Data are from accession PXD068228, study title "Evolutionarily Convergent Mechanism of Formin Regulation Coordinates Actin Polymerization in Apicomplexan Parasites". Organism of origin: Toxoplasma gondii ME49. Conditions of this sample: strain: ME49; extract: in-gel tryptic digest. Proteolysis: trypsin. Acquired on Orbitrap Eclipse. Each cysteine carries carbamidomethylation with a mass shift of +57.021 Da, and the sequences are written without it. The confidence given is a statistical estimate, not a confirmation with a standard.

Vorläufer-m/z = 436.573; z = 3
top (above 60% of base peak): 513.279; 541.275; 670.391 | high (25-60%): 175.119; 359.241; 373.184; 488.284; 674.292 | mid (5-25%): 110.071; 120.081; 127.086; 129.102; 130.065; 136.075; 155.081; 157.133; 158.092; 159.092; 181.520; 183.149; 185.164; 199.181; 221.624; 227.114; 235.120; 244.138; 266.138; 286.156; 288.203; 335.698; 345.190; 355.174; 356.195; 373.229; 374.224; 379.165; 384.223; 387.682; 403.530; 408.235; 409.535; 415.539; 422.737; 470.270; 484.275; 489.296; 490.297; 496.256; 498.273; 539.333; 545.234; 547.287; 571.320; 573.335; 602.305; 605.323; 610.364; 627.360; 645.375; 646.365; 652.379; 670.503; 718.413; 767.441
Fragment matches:
158.092  y1-NH3
175.119  y1
335.698  y6++
345.190  a3
355.174  b3-H2O
356.195  y3-NH3
373.184  b3
384.223  y7++
513.279  a5
541.275  b5
573.335  y5
652.379  y6-H2O
670.391  y6
767.441  y7
First choice: RESPAPPSLPTR (prob. 99%)
Elemental formula: C56H94N18O18 | Monoisotopic mass: 1306.6993 Da | Share of listed intensity explained: 44% | Measured neutral mass: 1306.697 Da | Order not shown by the fragments: R1-S3, P4-A5, S8-T11